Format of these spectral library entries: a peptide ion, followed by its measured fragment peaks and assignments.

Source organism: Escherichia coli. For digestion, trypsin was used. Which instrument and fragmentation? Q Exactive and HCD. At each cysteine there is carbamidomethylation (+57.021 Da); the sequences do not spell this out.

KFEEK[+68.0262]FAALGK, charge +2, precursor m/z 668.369
101.108 8 a1
110.072 6
120.081 26 imm. F
129.102 100 y1-H2O
130.086 12 y1-NH3
136.076 6
147.113 21 y1
152.107 51
157.134 14 int. AL-CO
169.134 8
175.119 7
185.129 9 int. AL
186.124 19 y2-H2O
187.108 3 y2-NH3
204.134 61 y2
231.149 12
258.161 6 b2-H2O
276.170 8 b2
277.118 5 int. FE
317.219 22 y3
326.171 6 int. EK[+68.0262]
365.692 3 b5²⁺
387.204 5 b3-H2O
388.256 15 y4
437.203 8
455.220 8
459.292 15 y5
606.361 16 y6
730.373 8 b5
744.354 7
802.481 9 y7
821.398 8
877.444 6 b6
892.437 7
931.524 10 y8
948.489 11 b7
1019.517 21 b8
1021.476 6
1060.569 13 y9
1207.638 17 y10
Chance of being right: 99%

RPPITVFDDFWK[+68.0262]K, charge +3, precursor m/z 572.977
103.055 5
104.053 5
110.072 8
120.081 100 imm. F
129.103 12 y1-H2O
130.065 8
130.086 8 y1-NH3
136.076 8
140.144 5
147.113 12 y1
152.107 99
159.092 20 imm. W
162.113 5
163.112 6
169.134 8
173.129 5
175.119 6
235.108 7 int. FD-CO
254.162 7 b2
259.144 5
263.103 7 int. FD
343.234 27 y2
378.130 8 int. FDD
383.207 6 int. WK[+68.0262]
433.205 7
436.306 6 a4
464.298 11 b4
521.318 6
529.315 15 y3
546.290 5
547.337 26 b5-H2O
565.347 29 b5
620.390 6
636.420 21 a6
664.415 28 b6
676.384 9 y4
791.411 11 y5
906.437 14 y6
1041.533 7 b9
1053.505 9 y7
Chance of being right: 99%

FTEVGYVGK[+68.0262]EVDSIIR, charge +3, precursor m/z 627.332
101.071 4
102.055 6 imm. E
104.053 7
110.072 6
120.081 30 imm. F
129.102 6
133.086 7
136.076 14 imm. Y
147.113 4
152.107 100
163.112 4
169.133 8
175.119 16 y1
176.107 9
183.113 4 int. SI-H2O
187.144 4
197.130 4
201.123 4 int. SI
221.093 4 int. GY
221.128 8 a2
231.114 11 b2-H2O
249.123 6 b2
254.150 10 int. GK[+68.0262]
288.204 5 y2
320.160 4 int. VGY
353.217 4 int. VGK[+68.0262]
360.156 7 b3-H2O
378.165 4 b3
383.194 6 int. GK[+68.0262]E
488.320 20 y4
603.347 27 y5
679.301 4
702.417 25 y6
754.397 4
773.440 4
810.932 7
811.436 7
813.456 6
831.458 31 y7
1084.603 12 y9
Chance of being right: 99%

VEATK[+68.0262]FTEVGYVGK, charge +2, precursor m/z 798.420
120.081 4 imm. F
129.102 9 y1-H2O
130.086 4 y1-NH3
136.076 3 imm. Y
147.113 7 y1
152.107 100
169.134 9
197.128 5
201.124 16 a2
204.134 18 y2
229.118 26 b2
244.166 5
263.139 5 int. YV
268.166 5
280.164 4 int. TK[+68.0262]-H2O
294.181 5
298.176 24 int. TK[+68.0262]
300.155 7 b3
303.202 11 y3
339.204 4
351.202 8
409.208 4
427.219 10
445.246 4 int. TK[+68.0262]F
466.266 4 y4
523.287 15 y5
569.292 4
611.267 5
622.355 8 y6
751.394 5 y7
838.392 4
852.445 15 y8
953.419 4
999.514 20 y9
1024.459 6
1171.527 10
1195.633 6 y10
1296.694 4 y11
1300.570 12
1367.739 4
Chance of being right: 99%

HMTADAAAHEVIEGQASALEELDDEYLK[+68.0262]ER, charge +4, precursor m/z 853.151
101.071 23 imm. Q
102.055 24 imm. E
110.072 74 imm. H
120.081 36
129.102 29
136.076 55 imm. Y
152.107 92
157.134 21 int. AL-CO
175.119 71 y1
185.129 22 int. AL
186.087 35 int. GQ
215.139 21 int. IE-CO
243.133 42 int. IE
259.092 32 int. EE
269.105 44 b2
304.161 67 y2
500.283 94 y3
518.219 39 b10²⁺
567.754 66 b11²⁺
567.926 24
613.368 56 y4
624.295 63 b12²⁺
688.817 80 b13²⁺
717.328 38 b14²⁺
725.842 32
776.432 57 y5
781.357 74 b15²⁺
816.875 50 b16²⁺
851.385 61 b17-H2O²⁺
860.391 28 b17²⁺
886.904 51 b18-H2O²⁺
895.909 31 b18²⁺
905.473 37 y6
915.472 69
988.049 22
1020.500 46 y7
1135.525 100 y8
1248.609 46 y9
1377.647 35 y10
1506.696 26 y11
Chance of being right: 99%